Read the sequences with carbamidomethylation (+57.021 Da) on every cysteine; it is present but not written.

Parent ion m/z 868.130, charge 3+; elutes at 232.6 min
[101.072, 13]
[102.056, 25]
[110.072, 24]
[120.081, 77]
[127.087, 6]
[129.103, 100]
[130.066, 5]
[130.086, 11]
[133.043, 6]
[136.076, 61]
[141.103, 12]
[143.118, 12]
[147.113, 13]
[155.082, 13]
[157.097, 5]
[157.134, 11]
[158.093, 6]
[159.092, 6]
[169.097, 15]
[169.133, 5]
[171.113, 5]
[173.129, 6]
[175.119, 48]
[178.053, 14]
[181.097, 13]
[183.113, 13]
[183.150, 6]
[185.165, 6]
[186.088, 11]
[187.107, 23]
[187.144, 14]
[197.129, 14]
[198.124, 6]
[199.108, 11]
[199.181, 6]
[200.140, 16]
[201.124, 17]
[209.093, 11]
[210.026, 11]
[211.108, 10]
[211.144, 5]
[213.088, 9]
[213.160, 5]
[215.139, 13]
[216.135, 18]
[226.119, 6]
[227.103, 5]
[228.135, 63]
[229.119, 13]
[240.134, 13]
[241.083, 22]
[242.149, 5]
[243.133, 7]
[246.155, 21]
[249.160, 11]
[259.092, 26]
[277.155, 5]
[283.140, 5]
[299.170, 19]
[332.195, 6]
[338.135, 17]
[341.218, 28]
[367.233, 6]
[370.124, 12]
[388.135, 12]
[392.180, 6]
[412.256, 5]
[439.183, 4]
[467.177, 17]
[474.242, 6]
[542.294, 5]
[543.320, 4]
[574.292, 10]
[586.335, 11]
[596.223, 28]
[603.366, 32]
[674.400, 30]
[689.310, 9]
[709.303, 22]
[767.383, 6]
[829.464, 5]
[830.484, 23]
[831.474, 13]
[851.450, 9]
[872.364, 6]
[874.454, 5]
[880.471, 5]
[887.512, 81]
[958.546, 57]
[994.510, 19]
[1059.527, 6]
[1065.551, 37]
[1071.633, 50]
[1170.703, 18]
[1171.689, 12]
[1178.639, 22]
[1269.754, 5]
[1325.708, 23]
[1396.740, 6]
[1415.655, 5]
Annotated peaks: y1 (175.119), y5 (603.366), y6 (674.400), y8 (830.484), y9 (887.512), y10 (958.546), y11 (1071.633), y12 (1170.703), b2 (227.103), y1-NH3 (158.093), y5-NH3 (586.335), b2-H2O (209.093), b3-H2O (338.135), b4-H2O (467.177), b5-H2O (596.223), b6-H2O (709.303), b7-H2O (872.364), b12-NH3 (1415.655), a1 (102.056), a2 (199.108), internal-AGG (186.088), internal-GVA (228.135), internal-APA (240.134), internal-LAG (242.149), internal-LAGG (299.170), internal-ALF (332.195), internal-VLAG (341.218), internal-EEE-H2O (370.124), internal-EEE (388.135), internal-LYD (392.180), imm. F (120.081), imm. Y (136.076)
Potential peptides: {"EPEEELYDLSKVVLAGGVAPALFR": "highly likely"}
PTMs: none; Formula: C119H188N28O37; Calculated monoisotopic mass: 2601.3690 Da; Bonds covered: 9 of 23; Protein match: Fermitin family homolog 3 (FERMT3, Q86UX7); Organism: Homo sapiens; Residues whose order the peaks leave open: E1-P2, E3-V12, G17-V18, P20-F23

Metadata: The biological source of the sample is Homo sapiens. Experimental condition: material: peripheral blood mononuclear cells; treatment: inflammatory stimulation; extract: cytoplasmic protein fraction; method: Q Exactive, shotgun LC-MS/MS. Digestion enzyme: trypsin. Fragmentation used: HCD.